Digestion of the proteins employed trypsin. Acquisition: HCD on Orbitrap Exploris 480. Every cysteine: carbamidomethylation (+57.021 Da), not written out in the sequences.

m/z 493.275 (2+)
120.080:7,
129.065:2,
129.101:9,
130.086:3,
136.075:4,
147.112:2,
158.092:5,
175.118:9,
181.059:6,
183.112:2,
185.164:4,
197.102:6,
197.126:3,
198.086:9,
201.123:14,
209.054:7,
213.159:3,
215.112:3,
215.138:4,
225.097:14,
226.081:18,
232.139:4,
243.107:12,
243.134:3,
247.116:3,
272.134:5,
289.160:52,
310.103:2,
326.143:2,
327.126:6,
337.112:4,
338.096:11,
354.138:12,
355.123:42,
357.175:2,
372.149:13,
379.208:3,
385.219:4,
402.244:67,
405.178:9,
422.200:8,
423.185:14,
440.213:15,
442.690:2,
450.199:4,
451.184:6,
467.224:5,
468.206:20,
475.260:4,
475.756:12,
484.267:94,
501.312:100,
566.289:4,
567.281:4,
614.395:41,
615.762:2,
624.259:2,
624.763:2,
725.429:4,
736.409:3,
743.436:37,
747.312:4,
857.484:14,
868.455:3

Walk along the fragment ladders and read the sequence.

Precursor (2+) at m/z 493.275: neutral mass 984.535 Da.

Reading the y ions from the C-terminus, with water plus a proton (19.018) as the start:
y1 175.118: +156.100 = R
y2 232.139: +57.021 = G
y3 289.160: +57.021 = G
y4 402.244: +113.084 = L/I
y5 501.312: +99.068 = V
y6 614.395: +113.083 = L/I
y7 743.436: +129.041 = E
y8 857.484: +114.048 = N
Beyond the last y ion, up to the whole peptide (MH+): 128.06 = Q

b series, N-terminal end first, starting from the mass of a proton (1.007):
b2 243.107: +242.100 = a mass that would fit N + Q
b3 372.149: +129.042 = E

Match = QNEIVIGGR, mass (calc.) = 984.535 Da. The mass differences alone cannot distinguish L from I.

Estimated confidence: 99%
Identified fragments:
- 158.09: y1-NH3
- 175.12: y1
- 185.16: internal IV-CO
- 213.16: internal IV
- 215.11: a2
- 215.14: internal EI-CO
- 225.10: b2-H2O
- 226.08: b2-NH3
- 232.14: y2
- 243.11: b2
- 243.13: internal EI
- 272.13: y3-NH3
- 289.16: y3
- 354.14: b3-H2O
- 355.12: b3-NH3
- 357.18: internal NEI
- 372.15: b3
- 385.22: y4-NH3
- 402.24: y4
- 467.22: b4-H2O
- 468.21: b4-NH3
- 484.27: parent-H2O^2+
- 501.31: y5
- 566.29: b5-H2O
- 614.40: y6
- 725.43: y7-H2O
- 743.44: y7
- 857.48: y8